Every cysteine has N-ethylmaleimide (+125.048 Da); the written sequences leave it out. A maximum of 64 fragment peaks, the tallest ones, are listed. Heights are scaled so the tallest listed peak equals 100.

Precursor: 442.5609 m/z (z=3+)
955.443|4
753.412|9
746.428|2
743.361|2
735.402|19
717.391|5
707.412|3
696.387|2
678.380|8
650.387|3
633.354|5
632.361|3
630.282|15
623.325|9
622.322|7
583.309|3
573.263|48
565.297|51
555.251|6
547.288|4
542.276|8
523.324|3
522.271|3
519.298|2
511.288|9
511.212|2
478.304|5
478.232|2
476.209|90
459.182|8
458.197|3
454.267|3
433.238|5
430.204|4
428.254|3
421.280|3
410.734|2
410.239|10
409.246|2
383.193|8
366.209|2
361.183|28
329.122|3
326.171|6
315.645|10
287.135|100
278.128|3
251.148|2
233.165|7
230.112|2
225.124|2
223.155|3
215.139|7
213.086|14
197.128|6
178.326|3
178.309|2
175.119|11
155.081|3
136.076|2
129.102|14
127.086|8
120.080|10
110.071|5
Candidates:
#1 ELKPDLGPN[Deamidated]GER | high, 99%
Calculated mass: 1324.6623 Da
Share of listed intensity explained: 76%
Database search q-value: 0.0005
Protein's organism: Rhodotorula toruloides
Observed mass: 1324.661 Da
Stretches of unproven order: E1-L2, P4-D5, G10-E11
Identified fragments: 127.086 = int GP-CO, 155.081 = int GP, 175.119 = y1, 213.086 = int PD, 215.139 = a2, 225.124 = b2-H2O, 278.128 = y5-H2O++, 287.135 = y5++, 315.645 = y6++, 326.171 = int PDL, 361.183 = y3, 383.193 = int PDLG, 454.267 = int LKPD, 458.197 = y4-H2O, 459.182 = y4-NH3, 476.209 = y4, 478.232 = y9++, 542.276 = y10++, 555.251 = y5-H2O, 565.297 = b5-H2O, 573.263 = y5, 583.309 = b5, 630.282 = y6, 678.380 = b6-H2O, 696.387 = b6, 735.402 = b7-H2O, 743.361 = y7, 753.412 = b7, 955.443 = y9

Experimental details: The study's record names Yarrowia lipolytica and Rhodotorula toruloides. Recorded for this sample: strain: IFO0880; material: cells; method: label-free data-dependent acquisition, Orbitrap Fusion Lumos. Cleaved with trypsin. Spectra were acquired by HCD fragmentation.